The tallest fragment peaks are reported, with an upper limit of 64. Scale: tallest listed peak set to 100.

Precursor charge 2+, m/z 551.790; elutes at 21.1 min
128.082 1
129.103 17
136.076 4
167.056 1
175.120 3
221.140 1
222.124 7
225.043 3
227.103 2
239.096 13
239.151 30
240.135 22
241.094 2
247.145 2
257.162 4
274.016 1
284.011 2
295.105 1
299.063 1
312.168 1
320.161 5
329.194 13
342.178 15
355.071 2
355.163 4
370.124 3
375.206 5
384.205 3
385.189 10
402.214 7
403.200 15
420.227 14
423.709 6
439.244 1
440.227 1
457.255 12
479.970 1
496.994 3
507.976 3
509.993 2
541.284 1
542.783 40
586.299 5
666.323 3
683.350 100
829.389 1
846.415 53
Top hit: QKYPEQPGR
Conf.: 99%
Other possibilities: none found
PTMs: none
Explained intensity: 80%
Backbone bonds with an ion: 6 of 8
Species: Homo sapiens
Neutral mass: 1101.565 Da
Marked peaks:
- Y immonium, 136.076
- y1, 175.120
- internal PE, 227.103
- b2-H2O, 239.151
- b2-NH3, 240.135
- b2, 257.162
- y3-NH3, 312.168
- y3, 329.194
- y6^2+, 342.178
- internal PEQ, 355.163
- b3-H2O, 402.214
- b3-NH3, 403.200
- b3, 420.227
- y7^2+, 423.709
- y4-H2O, 439.244
- y4-NH3, 440.227
- y4, 457.255
- precursor-H2O^2+, 542.783
- y5, 586.299
- y6-NH3, 666.323
- y6, 683.350
- y7-NH3, 829.389
- y7, 846.415

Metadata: The sample was taken from Homo sapiens. The protease used was trypsin. Fragmentation used: HCD.